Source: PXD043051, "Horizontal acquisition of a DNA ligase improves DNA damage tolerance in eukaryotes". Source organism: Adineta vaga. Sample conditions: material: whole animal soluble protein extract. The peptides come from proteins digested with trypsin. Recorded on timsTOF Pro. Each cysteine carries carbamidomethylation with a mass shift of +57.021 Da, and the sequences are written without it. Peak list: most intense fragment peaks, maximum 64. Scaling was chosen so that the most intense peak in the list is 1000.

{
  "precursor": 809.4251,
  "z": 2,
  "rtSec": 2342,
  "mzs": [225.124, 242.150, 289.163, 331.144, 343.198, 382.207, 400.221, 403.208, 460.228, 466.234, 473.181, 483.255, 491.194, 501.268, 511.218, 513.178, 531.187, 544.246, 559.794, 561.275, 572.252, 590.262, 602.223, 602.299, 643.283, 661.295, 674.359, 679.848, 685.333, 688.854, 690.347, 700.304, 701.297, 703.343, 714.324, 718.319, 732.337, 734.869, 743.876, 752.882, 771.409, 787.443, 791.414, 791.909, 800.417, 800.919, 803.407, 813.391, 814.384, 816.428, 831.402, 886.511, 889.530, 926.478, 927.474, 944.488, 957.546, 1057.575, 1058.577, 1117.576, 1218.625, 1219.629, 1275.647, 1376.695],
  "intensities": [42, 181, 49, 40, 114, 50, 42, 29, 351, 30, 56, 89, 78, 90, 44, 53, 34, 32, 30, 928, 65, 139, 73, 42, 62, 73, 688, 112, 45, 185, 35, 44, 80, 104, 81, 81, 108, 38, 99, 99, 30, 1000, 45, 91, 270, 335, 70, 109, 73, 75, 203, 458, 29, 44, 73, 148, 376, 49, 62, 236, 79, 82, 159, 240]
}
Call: IQTGTCAVLITGNNR
Reliability: firm, 99%
PTMs: only the fixed ones
Calculated mass: 1616.8304 Da
Precursor mass error: +3.2 ppm
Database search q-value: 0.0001
Precursor neutral mass: 1616.836 Da
Identified fragments: {"y2": 289.163, "y3": 403.208, "y4": 460.228, "y5": 561.275, "y6": 674.359, "y7": 787.443, "y8": 886.511, "y9": 957.546, "y10": 1117.576, "y11": 1218.625, "y12": 1275.647, "y13": 1376.695, "y13^2": 688.854, "y14^2": 752.882, "b2": 242.150, "b3": 343.198, "b4": 400.221, "b5": 501.268, "b6": 661.295, "b7": 732.337, "b8": 831.402, "b9": 944.488, "b10": 1057.575, "y5-17": 544.246, "y13-18^2": 679.848, "y14-18^2": 743.876, "b2-17": 225.124, "b4-18": 382.207, "b5-18": 483.255, "b6-18": 643.283, "b7-18": 714.324, "b8-18": 813.391, "b8-17": 814.384, "b9-18": 926.478, "a8": 803.407, "p-18^2": 800.417, "p-17^2": 800.919, "CAV internal": 331.144, "b10 M+1": 1058.577, "y11 M+1": 1219.629}